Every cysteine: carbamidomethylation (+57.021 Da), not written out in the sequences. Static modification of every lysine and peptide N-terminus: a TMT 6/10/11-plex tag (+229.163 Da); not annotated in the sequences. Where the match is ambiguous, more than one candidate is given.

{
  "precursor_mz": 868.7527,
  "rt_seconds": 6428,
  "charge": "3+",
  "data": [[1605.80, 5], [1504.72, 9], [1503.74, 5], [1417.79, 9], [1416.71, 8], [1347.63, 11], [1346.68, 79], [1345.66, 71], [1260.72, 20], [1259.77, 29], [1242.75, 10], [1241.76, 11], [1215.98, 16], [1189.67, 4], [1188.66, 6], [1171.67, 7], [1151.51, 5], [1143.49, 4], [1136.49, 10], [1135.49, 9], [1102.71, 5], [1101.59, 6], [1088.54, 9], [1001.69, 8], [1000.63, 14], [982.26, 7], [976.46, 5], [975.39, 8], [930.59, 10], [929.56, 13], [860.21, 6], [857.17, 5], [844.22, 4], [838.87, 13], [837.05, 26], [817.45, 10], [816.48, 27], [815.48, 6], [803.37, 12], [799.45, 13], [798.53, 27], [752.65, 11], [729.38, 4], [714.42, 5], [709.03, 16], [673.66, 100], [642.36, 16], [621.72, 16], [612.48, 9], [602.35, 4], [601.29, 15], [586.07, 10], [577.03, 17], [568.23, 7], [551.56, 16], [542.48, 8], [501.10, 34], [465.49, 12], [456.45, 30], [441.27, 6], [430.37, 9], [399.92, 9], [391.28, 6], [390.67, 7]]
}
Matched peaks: b2 at 430.37 | y3 at 441.27 | b7++ at 465.49 | b8++ at 501.10 | b9++ at 551.56 | y8++ at 568.23 | b10-H2O++ at 586.07 | y4 at 601.29 | y4 iso1 at 602.35 | b4 at 642.36 | y10++ at 673.66 | y11++ at 709.03 | y5 at 714.42 | b5 at 729.38 | y12++ at 752.65 | b6-H2O or y6-NH3 at 798.53 | b6 at 816.48 | b6 iso1 at 817.45 | y14++ at 838.87 | b7 at 929.56 | b7 iso1 at 930.59 | y7 at 975.39 | y7 iso1 at 976.46 | y17++ at 982.26 | b8 at 1000.63 | b8 iso1 at 1001.69 | b9 at 1101.59 | b9 iso1 at 1102.71 | y8 at 1135.49 | b10 at 1188.66 | b10 iso1 at 1189.67 | b20++ at 1215.98 | b11 at 1259.77 | b11 iso1 at 1260.72 | y10 at 1345.66 | y11 at 1416.71 | y12 at 1503.74
Best candidate: SLPDSSLATSAPLCCTLCHER (prob. 0.99)
Molecular formula: C104[13C]4H179N30[15N]O37S3
Intensity explained: 63%
Bonds covered: 15 of 20
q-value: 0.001
Species: Homo sapiens
Order taken from the database: S1-L2, P3-D4, P12-L13, C15-T16, H19-E20

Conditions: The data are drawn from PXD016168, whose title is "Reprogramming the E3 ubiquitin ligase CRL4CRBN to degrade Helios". The analysed material came from Homo sapiens. Sample details: run type: fraction series; strain: Jurkat; material: cells; health: T-cell acute lymphoblastic leukemia cell line; time: 4 hours; tmt channels: vehicle (DMSO) x3, ALV1 1 µM, ALV2 1 µM; fraction: 12. The proteins had been digested by trypsin. Recorded with CID fragmentation (instrument: Orbitrap Fusion Lumos). Fragment m/z values are accurate only to about 0.5.